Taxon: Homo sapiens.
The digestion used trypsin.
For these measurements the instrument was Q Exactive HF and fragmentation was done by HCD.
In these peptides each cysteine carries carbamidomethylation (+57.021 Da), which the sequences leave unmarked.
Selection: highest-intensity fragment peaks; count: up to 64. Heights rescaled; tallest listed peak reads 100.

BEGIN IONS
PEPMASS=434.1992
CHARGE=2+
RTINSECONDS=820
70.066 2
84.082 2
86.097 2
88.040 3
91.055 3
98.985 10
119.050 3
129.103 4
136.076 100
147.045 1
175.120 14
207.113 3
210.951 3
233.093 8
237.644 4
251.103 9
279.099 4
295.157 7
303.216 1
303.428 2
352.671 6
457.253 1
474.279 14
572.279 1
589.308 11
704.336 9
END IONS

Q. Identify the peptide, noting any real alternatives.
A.
#1 YDDGNKR (strong, 90%)

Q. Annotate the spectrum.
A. immonium K-NH3 = 84.082; immonium D = 88.040; immonium Y = 136.076; y1 = 175.120; y4++ = 237.644; a2 = 251.103; b2 = 279.099; y5++ = 295.157; y2 = 303.216; y6++ = 352.671; y4-NH3 = 457.253; y4 = 474.279; y5-NH3 = 572.279; y5 = 589.308; y6 = 704.336

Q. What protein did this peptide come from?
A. Vasodilator-stimulated phosphoprotein (VASP, P50552), residues 16 to 22.

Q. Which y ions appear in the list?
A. y1, y2, y4, y5 and y6.

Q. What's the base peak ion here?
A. m/z 136.076, ion immonium Y, the immonium ion of tyrosine.

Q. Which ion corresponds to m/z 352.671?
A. m/z 352.671, ion y6++, the last 6 residues (DDGNKR), charge 2+.